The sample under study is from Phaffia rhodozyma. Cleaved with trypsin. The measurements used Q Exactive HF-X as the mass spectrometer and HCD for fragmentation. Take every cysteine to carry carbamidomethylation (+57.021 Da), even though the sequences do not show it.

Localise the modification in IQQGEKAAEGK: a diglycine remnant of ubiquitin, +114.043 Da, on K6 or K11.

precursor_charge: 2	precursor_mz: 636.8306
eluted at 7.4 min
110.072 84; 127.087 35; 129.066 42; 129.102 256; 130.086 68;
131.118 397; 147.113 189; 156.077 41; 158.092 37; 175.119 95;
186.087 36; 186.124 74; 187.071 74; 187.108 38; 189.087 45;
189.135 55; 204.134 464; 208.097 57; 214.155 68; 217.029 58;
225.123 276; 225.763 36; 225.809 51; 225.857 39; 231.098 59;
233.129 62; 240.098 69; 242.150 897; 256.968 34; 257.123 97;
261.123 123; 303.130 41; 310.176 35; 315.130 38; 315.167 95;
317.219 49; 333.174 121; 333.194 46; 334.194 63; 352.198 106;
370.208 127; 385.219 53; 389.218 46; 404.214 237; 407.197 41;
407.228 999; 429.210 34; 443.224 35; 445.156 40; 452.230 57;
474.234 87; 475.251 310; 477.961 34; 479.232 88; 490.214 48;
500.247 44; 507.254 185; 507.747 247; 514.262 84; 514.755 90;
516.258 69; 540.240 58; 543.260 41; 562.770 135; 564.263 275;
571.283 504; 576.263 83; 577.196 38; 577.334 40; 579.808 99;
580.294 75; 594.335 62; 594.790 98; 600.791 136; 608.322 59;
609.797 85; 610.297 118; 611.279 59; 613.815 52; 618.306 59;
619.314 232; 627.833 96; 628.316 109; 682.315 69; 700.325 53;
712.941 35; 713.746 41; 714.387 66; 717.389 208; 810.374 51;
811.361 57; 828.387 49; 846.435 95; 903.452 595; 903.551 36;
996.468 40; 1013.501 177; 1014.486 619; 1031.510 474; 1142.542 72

The fragment evidence, y2 at 204.134, y4 at 404.214 and y5 at 475.251, agrees with K6 but not with K11. The modification resides on K6; written in full, IQQGEK(gg)AAEGK.

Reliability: 99%
Fragment matches: 242.150: b2, 1014.486: y9-NH3, 903.452: y8, 571.283: y10-H2O++, 1031.510: y9, 204.134: y2, 475.251: y5, 225.123: b2-NH3, 129.102: y1-H2O, 507.747: y9-NH3++, 404.214: y4, 717.389: y6, 147.113: y1, 507.254: y9-H2O++, 1013.501: y9-H2O, 370.208: b3, 333.174: y3, 628.316: precursor-NH3++, 352.198: b3-H2O, 257.123: int. QQ, 315.167: y3-H2O, 846.435: y7, 514.262: int. EK(gg)AA, 580.294: y10++, 187.071: int. GE, 186.124: y2-H2O, 1142.542: y10-NH3, 516.258: y9++, 130.086: y1-NH3, 214.155: a2, 452.230: y8++, 385.219: int. K(gg)AA, 500.247: int. GEK(gg)A, 315.130: int. QGE, 187.108: y2-NH3, 158.092: int. QG-CO, 186.087: int. QG, 443.224: y8-H2O++, 429.210: int. GEK(gg)